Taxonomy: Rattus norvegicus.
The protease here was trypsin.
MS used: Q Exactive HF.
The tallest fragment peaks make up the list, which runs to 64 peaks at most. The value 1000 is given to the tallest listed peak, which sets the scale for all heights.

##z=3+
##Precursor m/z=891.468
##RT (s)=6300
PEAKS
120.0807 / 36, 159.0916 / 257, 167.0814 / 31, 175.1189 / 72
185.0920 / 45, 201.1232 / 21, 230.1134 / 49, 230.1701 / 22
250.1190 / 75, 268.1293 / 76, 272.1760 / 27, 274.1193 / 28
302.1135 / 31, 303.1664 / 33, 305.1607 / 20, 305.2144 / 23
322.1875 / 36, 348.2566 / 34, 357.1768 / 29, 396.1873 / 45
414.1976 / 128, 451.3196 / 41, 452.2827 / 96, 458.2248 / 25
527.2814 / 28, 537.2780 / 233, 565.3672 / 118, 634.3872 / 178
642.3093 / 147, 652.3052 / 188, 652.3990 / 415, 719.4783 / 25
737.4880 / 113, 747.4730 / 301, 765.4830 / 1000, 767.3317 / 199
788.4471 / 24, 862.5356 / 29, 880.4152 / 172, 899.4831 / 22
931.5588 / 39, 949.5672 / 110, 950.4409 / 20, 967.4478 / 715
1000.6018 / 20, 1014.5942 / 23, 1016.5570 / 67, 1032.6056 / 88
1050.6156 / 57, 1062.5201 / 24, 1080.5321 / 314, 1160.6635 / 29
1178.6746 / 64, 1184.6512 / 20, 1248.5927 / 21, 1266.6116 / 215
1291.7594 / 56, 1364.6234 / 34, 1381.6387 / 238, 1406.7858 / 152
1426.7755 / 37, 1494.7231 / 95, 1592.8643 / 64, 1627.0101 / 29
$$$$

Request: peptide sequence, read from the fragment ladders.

For the precursor at m/z 891.468 in charge state 3+, the neutral mass is 2671.382 Da.

For the y series, read from the C-terminus and start from water plus a proton (19.018):
y1 175.1189: +156.1011 = R
y2 322.1875: +147.0686 = F
y4 537.2780: +215.0905 = a gap consistent with N + T, or Q + S
y5 652.3052: +115.0272 = D
y6 767.3317: +115.0265 = D
y7 880.4152: +113.0835 = L/I
y8 967.4478: +87.0326 = S
y9 1080.5321: +113.0843 = L/I
y10 1266.6116: +186.0795 = W
y11 1381.6387: +115.0271 = D
y12 1494.7231: +113.0844 = L/I
Between the last y ion and the whole peptide (MH+): 1177.67 = a stretch of undetermined residues

Series: b; read from: N-terminus; start: a proton (1.007):
b1 452.2827: +451.2754 = F with the terminal +304.21
b2 565.3672: +113.0845 = L/I
b3 652.3990: +87.0318 = S
b4 765.4830: +113.0840 = L/I
b5 862.5356: +97.0526 = P
b6 949.5672: +87.0316 = S
b7 1050.6156: +101.0484 = T
b8 1178.6746: +128.0590 = Q
b9 1291.7594: +113.0848 = L/I
b10 1406.7858: +115.0264 = D
b11 1592.8643: +186.0785 = W

Partial sequence: (+304.21)-FLSLPSTQLDWLSLDD[215.0905]FR. Mass does not tell L from I, so L stands for either.

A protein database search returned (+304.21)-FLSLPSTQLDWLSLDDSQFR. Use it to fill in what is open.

SQ accounts for the 215.0905 gap (calc. 215.091).
Total: 2671.382 Da calculated, 2671.382 Da from the precursor.

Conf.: 99%
Matched peaks:
765.4830 → b4
967.4478 → y8
652.3990 → b3
1080.5321 → y9
747.4730 → b4-H2O
159.0916 → immonium W
1381.6387 → y11
537.2780 → y4
1266.6116 → y10
767.3317 → y6
652.3052 → y5
634.3872 → b3-H2O
880.4152 → y7
1406.7858 → b10
642.3093 → internal-PSTQLD
414.1976 → internal-PSTQ
565.3672 → b2
737.4880 → a4
949.5672 → b6
452.2827 → b1
1494.7231 → y12
1032.6056 → b7-H2O
175.1189 → y1
1592.8643 → b11
1178.6746 → b8
1050.6156 → b7
1291.7594 → b9
230.1134 → internal-TQ
185.0920 → internal-PS
931.5588 → b6-H2O
120.0807 → immonium F
322.1875 → y2
1364.6234 → y11-NH3
167.0814 → internal-PS-H2O
302.1135 → internal-DW
862.5356 → b5
357.1768 → internal-QLD
1160.6635 → b8-H2O
527.2814 → internal-PSTQL
274.1193 → internal-DW-CO
458.2248 → internal-TQLD
1062.5201 → y9-H2O
305.2144 → intact tag
1248.5927 → y10-H2O
201.1232 → internal-LS
305.1607 → y2-NH3